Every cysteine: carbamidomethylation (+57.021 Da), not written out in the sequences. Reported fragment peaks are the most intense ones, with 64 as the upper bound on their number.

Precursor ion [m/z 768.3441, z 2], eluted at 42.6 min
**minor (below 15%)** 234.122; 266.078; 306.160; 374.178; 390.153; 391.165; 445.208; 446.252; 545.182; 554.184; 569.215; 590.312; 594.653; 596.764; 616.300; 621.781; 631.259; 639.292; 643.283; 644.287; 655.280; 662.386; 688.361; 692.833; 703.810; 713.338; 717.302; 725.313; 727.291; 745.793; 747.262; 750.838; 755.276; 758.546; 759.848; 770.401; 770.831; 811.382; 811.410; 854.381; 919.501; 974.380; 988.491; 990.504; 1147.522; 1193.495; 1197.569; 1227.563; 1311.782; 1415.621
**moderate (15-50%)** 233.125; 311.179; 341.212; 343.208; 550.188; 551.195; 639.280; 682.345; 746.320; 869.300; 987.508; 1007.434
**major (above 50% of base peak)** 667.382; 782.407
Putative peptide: PYECGFDPLNPAR
Conf.: 0.55
Measured neutral mass: 1534.674 Da
Matched peaks: 343.208 [y3]; 667.382 [y6]; 782.407 [y7]; 550.188 [b4]; 869.300 [b7]; 1193.495 [b10]; 233.125 [a2]; 759.848 [p-NH3++]

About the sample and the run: Recorded for this sample: organism: Macaca fascicularis; material: sperm. Cleavage enzyme: trypsin. The measurements were made on timsTOF Pro.